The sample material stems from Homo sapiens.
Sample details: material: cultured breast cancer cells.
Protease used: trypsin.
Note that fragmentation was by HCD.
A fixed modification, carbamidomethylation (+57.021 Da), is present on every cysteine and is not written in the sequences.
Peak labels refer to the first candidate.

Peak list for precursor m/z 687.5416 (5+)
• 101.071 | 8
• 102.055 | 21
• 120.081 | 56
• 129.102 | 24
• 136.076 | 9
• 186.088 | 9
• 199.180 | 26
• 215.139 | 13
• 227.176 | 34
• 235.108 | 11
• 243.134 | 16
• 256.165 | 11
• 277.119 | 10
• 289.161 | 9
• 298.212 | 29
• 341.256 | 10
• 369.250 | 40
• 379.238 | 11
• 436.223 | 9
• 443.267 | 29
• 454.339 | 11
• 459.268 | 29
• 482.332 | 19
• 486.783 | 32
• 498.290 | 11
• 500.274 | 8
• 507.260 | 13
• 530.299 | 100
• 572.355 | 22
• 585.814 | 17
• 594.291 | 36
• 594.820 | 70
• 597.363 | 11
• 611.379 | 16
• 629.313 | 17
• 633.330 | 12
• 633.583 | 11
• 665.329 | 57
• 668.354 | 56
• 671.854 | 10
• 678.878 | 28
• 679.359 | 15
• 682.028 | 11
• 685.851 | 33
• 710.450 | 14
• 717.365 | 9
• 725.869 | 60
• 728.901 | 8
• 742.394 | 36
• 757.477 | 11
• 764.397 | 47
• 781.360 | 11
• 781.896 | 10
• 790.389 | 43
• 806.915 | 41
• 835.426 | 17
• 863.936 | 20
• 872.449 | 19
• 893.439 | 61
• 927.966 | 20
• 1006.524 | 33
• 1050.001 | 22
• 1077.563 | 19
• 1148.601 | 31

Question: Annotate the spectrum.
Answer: y3 at 289.16 | y5 at 459.27 | y6 at 572.36 | y8++ at 379.24 | y10++ at 443.27 | y11++ at 486.78 | y12++ at 530.30 | y13++ at 594.82 | y14++ at 668.35 | y15++ at 725.87 | y16++ at 790.39 | b2 at 243.13 | b4 at 500.27 | b6 at 742.39 | b10++ at 629.31 | b11++ at 685.85 | b13++ at 806.92 | b14++ at 835.43 | b15++ at 863.94 | b16++ at 927.97 | b18++ at 1050.00 | y13-H2O++ at 585.81 | a2 at 215.14 | internal GQ at 186.09 | internal FE at 277.12 | immonium Q at 101.07 | immonium E at 102.06 | immonium F at 120.08 | immonium Y at 136.08

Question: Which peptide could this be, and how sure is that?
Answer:
1) LEKEIETYHNLLEGGQEDFESSGAGKIGLGGR [0.99]
Likely interfering peptide: LLAALEVASAAM(ox)AK, 2+, precursor 687.89. Ions: b2 at 227.18 | b3 at 298.21 | b4 at 369.25 | y4 at 436.22 | b5 at 482.33 | y5 at 507.26 | y6 at 594.29 | b6 at 611.38 | y7 at 665.33 | b7 at 710.45 | y8 at 764.40 | y9 at 893.44 | y10 at 1006.52 | y11 at 1077.56 | y12 at 1148.60